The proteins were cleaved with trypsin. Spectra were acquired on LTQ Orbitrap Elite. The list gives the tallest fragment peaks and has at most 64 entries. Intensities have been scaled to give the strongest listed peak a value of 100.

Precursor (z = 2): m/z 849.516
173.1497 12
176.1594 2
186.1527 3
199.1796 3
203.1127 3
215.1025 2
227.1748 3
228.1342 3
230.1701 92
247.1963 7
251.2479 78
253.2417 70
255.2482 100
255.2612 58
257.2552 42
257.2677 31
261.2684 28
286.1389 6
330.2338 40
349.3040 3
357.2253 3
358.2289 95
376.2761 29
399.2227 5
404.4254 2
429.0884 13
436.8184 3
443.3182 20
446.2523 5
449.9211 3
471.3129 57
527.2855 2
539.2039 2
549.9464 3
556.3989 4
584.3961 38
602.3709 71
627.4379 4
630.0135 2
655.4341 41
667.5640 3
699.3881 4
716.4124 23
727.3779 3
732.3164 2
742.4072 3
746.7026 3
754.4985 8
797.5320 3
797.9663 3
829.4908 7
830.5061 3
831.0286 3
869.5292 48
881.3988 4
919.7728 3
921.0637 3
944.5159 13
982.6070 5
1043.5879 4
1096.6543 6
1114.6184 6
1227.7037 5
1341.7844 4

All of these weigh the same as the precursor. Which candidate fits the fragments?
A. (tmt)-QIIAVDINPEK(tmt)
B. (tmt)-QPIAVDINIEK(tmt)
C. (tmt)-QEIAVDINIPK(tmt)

Option A, (tmt)-QIIAVDINPEK(tmt).

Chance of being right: 0.99
Explained peaks:
y1 376.2761
y3 602.3709
y4 716.4124
y5 829.4908
y6 944.5159
y7 1043.5879
y8 1114.6184
y9 1227.7037
b1 358.2289
b2 471.3129
b3 584.3961
b4 655.4341
b5 754.4985
b6 869.5292
b7 982.6070
b8 1096.6543
y4-17 699.3881
a1 330.2338
a2 443.3182
a3 556.3989
a4 627.4379
internal-II-28 199.1796
internal-VD 215.1025
internal-II 227.1748
internal-IN 228.1342
internal-AVD 286.1389
internal-IAVD 399.2227
cleaved tag 230.1701